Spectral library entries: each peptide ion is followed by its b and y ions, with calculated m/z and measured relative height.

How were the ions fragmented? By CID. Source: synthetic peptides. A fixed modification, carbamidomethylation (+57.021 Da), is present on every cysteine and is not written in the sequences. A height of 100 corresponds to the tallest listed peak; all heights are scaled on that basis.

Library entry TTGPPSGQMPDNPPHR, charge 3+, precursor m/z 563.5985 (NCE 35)
[175.119,2] (y1)
[203.103,4] (b2)
[205.119,1] (y3++)
[253.645,2] (y4++)
[260.124,1] (b3)
[310.667,2] (y5++)
[312.178,1] (y2)
[357.177,1] (b4)
[409.231,1] (y3)
[416.707,8] (y7++)
[454.230,1] (b5)
[482.227,3] (y8++)
[506.283,5] (y4)
[541.262,5] (b6)
[546.256,10] (y9++)
[574.767,2] (y10++)
[618.283,1] (y11++)
[620.326,2] (y5)
[666.809,13] (y12++)
[715.336,16] (y13++)
[726.342,2] (b8)
[735.353,2] (y6)
[743.846,100] (y14++)
[757.838,1] (b15++)
[794.370,2] (y15++)
[832.406,5] (y7)
[857.382,1] (b9)
[954.435,1] (b10)
[963.447,1] (y8)
[1069.462,1] (b11)
[1148.527,1] (y10)
[1183.505,1] (b12)

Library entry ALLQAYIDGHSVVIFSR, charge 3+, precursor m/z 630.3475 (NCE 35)
[175.119,1] (y1)
[185.128,4] (b2)
[205.113,1] (y3++)
[262.151,4] (y2)
[298.213,10] (b3)
[311.190,4] (y5++)
[360.724,3] (y6++)
[404.240,2] (y7++)
[409.219,13] (y3)
[426.271,24] (b4)
[472.769,3] (y8++)
[497.308,13] (b5)
[501.280,16] (y9++)
[522.303,20] (y4)
[541.785,8] (b10++)
[558.793,30] (y10++)
[585.301,10] (b11++)
[615.336,45] (y11++)
[621.372,93] (y5)
[634.835,2] (b12++)
[660.372,8] (b6)
[684.370,10] (b13++)
[696.867,60] (y12++)
[720.440,6] (y6)
[732.386,88] (y13++)
[740.912,10] (b14++)
[773.456,10] (b7)
[796.415,73] (y14++)
[807.472,10] (y7)
[814.446,12] (b15++)
[852.957,100] (y15++)
[857.962,4] (b16++)
[888.483,8] (b8)
[909.499,1] (y16++)
[944.531,1] (y8)
[945.504,2] (b9)
[1001.553,2] (y9)
[1082.563,1] (b10)
[1116.580,1] (y10)
[1169.595,1] (b11)
[1229.664,1] (y11)
[1268.663,3] (b12)
[1367.732,1] (b13)

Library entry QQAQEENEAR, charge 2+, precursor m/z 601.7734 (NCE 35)
[175.119,3] (y1)
[246.156,17] (y2)
[257.124,11] (b2)
[328.162,11] (b3)
[375.199,12] (y3)
[438.196,25] (y7++)
[456.220,12] (b4)
[473.715,49] (y8++)
[489.242,49] (y4)
[585.263,31] (b5)
[618.284,79] (y5)
[714.305,12] (b6)
[747.327,100] (y6)
[828.348,5] (b7)
[875.385,26] (y7)
[946.422,38] (y8)
[957.391,5] (b8)
[1028.428,7] (b9)
[1074.481,2] (y9)

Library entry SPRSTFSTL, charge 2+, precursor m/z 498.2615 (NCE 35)
[185.092,1] (b2)
[233.150,50] (y2)
[265.140,1] (b5++)
[320.182,23] (y3)
[338.674,5] (b6++)
[341.193,14] (b3)
[382.190,3] (b7++)
[406.219,36] (y7++)
[428.225,3] (b4)
[432.714,100] (b8++)
[454.745,4] (y8++)
[467.250,14] (y4)
[529.273,20] (b5)
[568.298,2] (y5)
[655.330,9] (y6)
[676.341,81] (b6)
[763.373,89] (b7)
[811.431,4] (y7)
[864.421,60] (b8)
[908.484,1] (y8)

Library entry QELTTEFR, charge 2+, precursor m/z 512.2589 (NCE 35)
[175.119,7] (y1)
[258.108,10] (b2)
[322.187,68] (y2)
[327.166,2] (y5++)
[371.193,8] (b3)
[383.708,17] (y6++)
[448.230,1] (y7++)
[451.230,45] (y3)
[472.240,4] (b4)
[552.278,100] (y4)
[573.288,1] (b5)
[653.325,66] (y5)
[702.330,7] (b6)
[766.409,33] (y6)
[849.399,1] (b7)
[895.452,1] (y7)

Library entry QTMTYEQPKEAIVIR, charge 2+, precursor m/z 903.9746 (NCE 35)
[288.203,2] (y2)
[361.154,1] (b3)
[387.271,10] (y3)
[462.202,5] (b4)
[463.295,2] (y8++)
[500.355,4] (y4)
[527.324,2] (y9++)
[571.393,13] (y5)
[591.846,3] (y10++)
[625.265,2] (b5)
[654.300,2] (b11++)
[673.377,7] (y11++)
[700.435,18] (y6)
[723.901,26] (y12++)
[754.308,7] (b6)
[760.377,2] (b13++)
[789.421,28] (y13++)
[816.919,3] (b14++)
[828.530,12] (y7)
[839.945,20] (y14++)
[882.366,12] (b7)
[925.583,100] (y8)
[979.419,1] (b8)
[1053.641,32] (y9)
[1107.514,2] (b9)
[1182.684,35] (y10)
[1236.557,4] (b10)
[1307.594,3] (b11)
[1345.747,21] (y11)
[1420.678,6] (b12)
[1446.795,9] (y12)
[1519.746,1] (b13)
[1577.836,4] (y13)
[1632.830,6] (b14)
[1678.883,1] (y14)

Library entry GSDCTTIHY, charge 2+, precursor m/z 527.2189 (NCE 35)
[182.081,41] (y1)
[260.088,18] (b3)
[267.140,1] (y4++)
[317.663,1] (y5++)
[319.140,89] (y2)
[397.679,14] (y6++)
[420.118,33] (b4)
[432.224,37] (y3)
[436.682,18] (b8++)
[455.192,90] (y7++)
[498.708,11] (y8++)
[521.166,3] (b5)
[533.272,54] (y4)
[622.214,12] (b6)
[634.320,100] (y5)
[735.298,24] (b7)
[794.350,58] (y6)
[872.357,43] (b8)
[909.377,40] (y7)
[996.409,1] (y8)

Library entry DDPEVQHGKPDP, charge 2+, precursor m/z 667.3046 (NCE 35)
[231.061,2] (b2)
[231.098,2] (y2)
[328.114,7] (b3)
[328.150,7] (y3)
[389.696,2] (y7++)
[411.175,1] (b7++)
[439.230,2] (y8++)
[456.245,1] (y4)
[457.157,3] (b4)
[503.733,4] (b9++)
[503.751,4] (y9++)
[513.267,6] (y5)
[552.259,100] (b10++)
[552.278,100] (y10++)
[556.225,5] (b5)
[609.773,55] (b11++)
[609.791,55] (y11++)
[650.326,10] (y6)
[778.384,2] (y7)
[821.342,4] (b7)
[877.453,3] (y8)
[878.364,3] (b8)
[1006.459,14] (b9)
[1006.495,14] (y9)
[1103.512,1] (b10)
[1103.548,1] (y10)
[1218.539,2] (b11)
[1218.575,2] (y11)